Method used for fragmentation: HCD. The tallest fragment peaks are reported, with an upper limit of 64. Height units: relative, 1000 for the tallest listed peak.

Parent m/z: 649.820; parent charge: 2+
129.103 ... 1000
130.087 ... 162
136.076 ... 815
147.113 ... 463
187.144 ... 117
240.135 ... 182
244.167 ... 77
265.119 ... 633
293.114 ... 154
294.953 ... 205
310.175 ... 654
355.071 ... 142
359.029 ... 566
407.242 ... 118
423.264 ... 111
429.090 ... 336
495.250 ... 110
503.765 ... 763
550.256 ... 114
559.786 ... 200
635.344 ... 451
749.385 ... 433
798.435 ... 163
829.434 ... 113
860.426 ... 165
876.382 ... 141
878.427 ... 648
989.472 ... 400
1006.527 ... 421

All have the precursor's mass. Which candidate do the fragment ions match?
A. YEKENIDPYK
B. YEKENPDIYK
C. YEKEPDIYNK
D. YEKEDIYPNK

Selected: B, YEKENPDIYK. Ion types: b and y; matched: 10 for A, 12 for B, 7 for C and 7 for D.

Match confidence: almost certain, 99%
Peaks accounted for: y1 +K = 147.113; y2 +Y = 310.175; y3 +I = 423.264; y5 +PD = 635.344; y6 +N = 749.385; y7 +E = 878.427; y8 +K = 1006.527; y8++ = 503.765; b2 +YE = 293.114; b4 +KE = 550.256; b7 +NPD = 876.382; b8 +I = 989.472; y1-H2O = 129.103; y1-NH3 = 130.087; y7-H2O = 860.426; y8-NH3++ = 495.250; a2 = 265.119; Imm-Y = 136.076